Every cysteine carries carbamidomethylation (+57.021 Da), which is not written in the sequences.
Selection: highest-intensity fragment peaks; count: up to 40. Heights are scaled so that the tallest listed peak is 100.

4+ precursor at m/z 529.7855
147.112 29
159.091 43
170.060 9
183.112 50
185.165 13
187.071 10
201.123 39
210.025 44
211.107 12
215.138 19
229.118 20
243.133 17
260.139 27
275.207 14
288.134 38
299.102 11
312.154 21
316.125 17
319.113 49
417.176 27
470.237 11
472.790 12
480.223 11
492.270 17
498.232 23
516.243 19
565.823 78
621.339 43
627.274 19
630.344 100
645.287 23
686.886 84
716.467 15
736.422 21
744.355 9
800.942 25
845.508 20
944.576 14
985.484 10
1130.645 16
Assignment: EVTWEVLEGEVEKEALKK (almost certain)
Modified residues: none
Elemental formula: C95H154N22O32
Share of listed intensity explained: 78%
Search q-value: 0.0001
Protein's organism: Homo sapiens
Neutral mass: 2115.113 Da
Ion assignments:
147.112  y1
159.091  imm W
187.071  int EG
201.123  a2
211.107  b2-H2O
215.138  int LE-CO
229.118  b2
243.133  int LE
260.139  int TW-CO
275.207  y2
288.134  int TW
312.154  b3-H2O
417.176  int TWE
472.790  y8++
498.232  b4-H2O
516.243  b4
565.823  y10++
621.339  y11-H2O++
627.274  b5-H2O
630.344  y11++
645.287  b5
686.886  y12++
716.467  y6
736.422  y13++
744.355  b6
800.942  y14++
845.508  y7
944.576  y8
1130.645  y10

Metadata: Species in the dataset: Homo sapiens and Mus musculus. Proteins were proteolysed with trypsin. Spectrometer: Q Exactive.